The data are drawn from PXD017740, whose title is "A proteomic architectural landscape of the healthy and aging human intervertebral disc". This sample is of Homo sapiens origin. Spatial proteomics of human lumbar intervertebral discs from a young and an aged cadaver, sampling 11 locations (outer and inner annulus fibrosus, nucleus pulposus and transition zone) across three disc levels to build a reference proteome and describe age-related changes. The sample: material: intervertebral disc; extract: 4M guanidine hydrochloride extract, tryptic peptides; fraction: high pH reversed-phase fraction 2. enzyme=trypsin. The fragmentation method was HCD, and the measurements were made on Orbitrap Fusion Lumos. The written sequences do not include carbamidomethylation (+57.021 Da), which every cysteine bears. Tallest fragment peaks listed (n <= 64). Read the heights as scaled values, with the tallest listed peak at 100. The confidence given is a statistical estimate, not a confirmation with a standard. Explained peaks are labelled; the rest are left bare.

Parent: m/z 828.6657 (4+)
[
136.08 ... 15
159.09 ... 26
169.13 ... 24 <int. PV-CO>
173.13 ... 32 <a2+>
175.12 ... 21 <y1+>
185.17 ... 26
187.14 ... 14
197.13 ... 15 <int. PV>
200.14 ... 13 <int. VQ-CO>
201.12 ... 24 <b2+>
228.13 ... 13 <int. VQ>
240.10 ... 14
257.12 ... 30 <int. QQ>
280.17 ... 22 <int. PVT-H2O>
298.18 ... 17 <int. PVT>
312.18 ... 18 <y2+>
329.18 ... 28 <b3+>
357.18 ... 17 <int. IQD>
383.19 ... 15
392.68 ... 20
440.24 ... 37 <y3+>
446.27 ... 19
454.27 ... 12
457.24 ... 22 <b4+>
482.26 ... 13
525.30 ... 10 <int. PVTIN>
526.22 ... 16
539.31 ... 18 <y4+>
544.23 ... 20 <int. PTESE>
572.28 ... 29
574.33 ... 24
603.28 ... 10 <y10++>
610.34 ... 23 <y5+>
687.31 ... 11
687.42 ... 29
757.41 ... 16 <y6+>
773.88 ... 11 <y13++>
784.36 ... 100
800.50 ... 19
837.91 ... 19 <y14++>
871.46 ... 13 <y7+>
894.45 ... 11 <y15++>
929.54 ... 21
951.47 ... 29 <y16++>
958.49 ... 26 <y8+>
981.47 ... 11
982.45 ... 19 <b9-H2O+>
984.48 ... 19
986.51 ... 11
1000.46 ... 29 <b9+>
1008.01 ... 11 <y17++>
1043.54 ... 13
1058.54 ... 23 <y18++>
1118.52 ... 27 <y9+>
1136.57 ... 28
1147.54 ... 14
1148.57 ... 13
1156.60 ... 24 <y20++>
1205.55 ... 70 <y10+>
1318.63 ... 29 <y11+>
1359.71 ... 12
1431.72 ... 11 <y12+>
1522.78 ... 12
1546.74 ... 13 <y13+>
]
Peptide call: TVQQPTESEPVTINIQDLLSCSNFAVQHR [99%]
Formula: C141H227N41O49S
Error: +2.6 ppm
Cleavages seen: 22 of 28
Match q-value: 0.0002
Protein: Matrilin-2 (MATN2, O00339)